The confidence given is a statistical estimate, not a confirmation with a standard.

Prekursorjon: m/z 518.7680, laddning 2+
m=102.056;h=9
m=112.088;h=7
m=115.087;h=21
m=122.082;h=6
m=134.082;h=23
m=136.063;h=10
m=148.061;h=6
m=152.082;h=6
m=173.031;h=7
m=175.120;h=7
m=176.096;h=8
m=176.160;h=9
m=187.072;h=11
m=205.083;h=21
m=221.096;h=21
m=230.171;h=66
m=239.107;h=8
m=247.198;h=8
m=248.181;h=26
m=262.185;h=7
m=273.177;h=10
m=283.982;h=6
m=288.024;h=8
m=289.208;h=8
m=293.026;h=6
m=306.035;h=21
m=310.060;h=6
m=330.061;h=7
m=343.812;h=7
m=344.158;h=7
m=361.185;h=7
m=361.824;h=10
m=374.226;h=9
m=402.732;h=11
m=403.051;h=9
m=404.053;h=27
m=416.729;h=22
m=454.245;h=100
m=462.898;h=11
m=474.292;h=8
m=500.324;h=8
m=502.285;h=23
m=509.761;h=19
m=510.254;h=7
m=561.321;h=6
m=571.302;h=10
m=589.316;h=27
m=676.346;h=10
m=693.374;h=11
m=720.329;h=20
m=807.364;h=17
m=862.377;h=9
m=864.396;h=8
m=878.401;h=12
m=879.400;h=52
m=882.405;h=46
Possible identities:
- [TMT6plex]-SGQSSRGE - confident
Backbone bonds with an ion: 7 of 7
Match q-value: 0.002
Protein match: Hornerin (HRNR, Q86YZ3)
Protein's organism: Homo sapiens
Observed mass: 1035.521 Da
Order taken from the database: none
Explained peaks: y1 = 148.061 | y2 = 205.083 | y3 = 361.185 | y7 = 720.329 | b2 = 374.226 | b3 = 502.285 | b4 = 589.316 | b5 = 676.346 | b6²⁺ = 416.729 | y2-H2O = 187.072 | y3-NH3 = 344.158 | b4-H2O = 571.302 | a1 = 289.208 | a3 = 474.292 | a4 = 561.321 | precursor-H2O²⁺ = 509.761 | precursor-NH3²⁺ = 510.254 | immonium E = 102.056 | immonium R-NH3 = 112.088 | whole tag = 230.171

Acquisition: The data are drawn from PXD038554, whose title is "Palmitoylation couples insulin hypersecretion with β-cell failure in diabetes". Derived from Mus musculus. The study asks how the depalmitoylation enzyme APT1 (Lypla1) shapes insulin secretion and β-cell failure in diabetes. Palmitoylated proteins were enriched by acyl-resin assisted capture from pancreatic islets of APT1 global knockout mice and profiled by TMT-labelled proteomics to find APT1 substrates, leading to Scamp1. Sample conditions: material: pancreatic islets; extract: acyl-RAC palmitoylated protein enrichment. The enzyme used for digestion was trypsin. Instrument: Q Exactive HF.